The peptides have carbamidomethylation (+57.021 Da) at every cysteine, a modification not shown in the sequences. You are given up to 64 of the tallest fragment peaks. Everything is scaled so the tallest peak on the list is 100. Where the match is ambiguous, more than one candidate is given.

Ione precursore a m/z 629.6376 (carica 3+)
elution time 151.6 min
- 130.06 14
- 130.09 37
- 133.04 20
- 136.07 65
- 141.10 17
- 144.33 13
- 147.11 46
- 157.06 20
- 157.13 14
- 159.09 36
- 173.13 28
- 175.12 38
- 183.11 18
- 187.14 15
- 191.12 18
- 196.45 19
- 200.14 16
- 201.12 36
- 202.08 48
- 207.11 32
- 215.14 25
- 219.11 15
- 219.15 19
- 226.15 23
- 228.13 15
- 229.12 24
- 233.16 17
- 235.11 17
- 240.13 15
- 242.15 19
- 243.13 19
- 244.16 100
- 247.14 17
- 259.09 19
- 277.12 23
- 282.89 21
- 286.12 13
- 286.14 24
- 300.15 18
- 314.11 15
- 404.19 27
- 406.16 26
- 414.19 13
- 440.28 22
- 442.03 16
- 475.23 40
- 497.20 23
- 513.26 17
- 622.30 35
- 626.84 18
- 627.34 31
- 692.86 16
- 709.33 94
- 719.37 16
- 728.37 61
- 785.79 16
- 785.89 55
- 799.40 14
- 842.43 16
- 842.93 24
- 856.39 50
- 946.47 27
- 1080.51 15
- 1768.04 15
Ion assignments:
y(1)-NH3 130.09
immonium C(cam) 133.04
y(1) 147.11
y(2)-H2O 226.15
y(2) 244.16
b(3) 286.14
y(3) 404.19
internal-FEE 406.16
b(4) 414.19
y(4) 475.23
b(5) 513.26
y(5) 622.30
y(6) 709.33
y(7) 856.39
y(9)-H2O 1080.51
Matches: {"GDLQVFEELFSFACPK": "almost certain"}
PTMs: only the fixed ones
Elemental formula: C87H127N19O26S
Theoretical neutral mass: 1885.8920 Da
Precursor mass error: -0.6 ppm
Intensity explained: 33%
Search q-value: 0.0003
From protein: Eukaryotic translation initiation factor 3 subunit L (EIF3L, A0A671XK34)
Protein positions: 407-422
Organism: Sparus aurata
Observed mass: 1885.891 Da
Order not fixed by the main ion series: G1-L3, F6-L9

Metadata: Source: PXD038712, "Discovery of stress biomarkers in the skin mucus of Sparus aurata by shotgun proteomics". Derived from Sparus aurata. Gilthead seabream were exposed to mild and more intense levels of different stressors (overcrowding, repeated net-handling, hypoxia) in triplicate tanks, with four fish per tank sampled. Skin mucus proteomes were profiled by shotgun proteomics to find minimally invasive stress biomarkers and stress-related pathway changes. Experimental condition: material: skin mucus; treatment: repeated net-handling. The digest was prepared with trypsin. Which instrument? Q Exactive.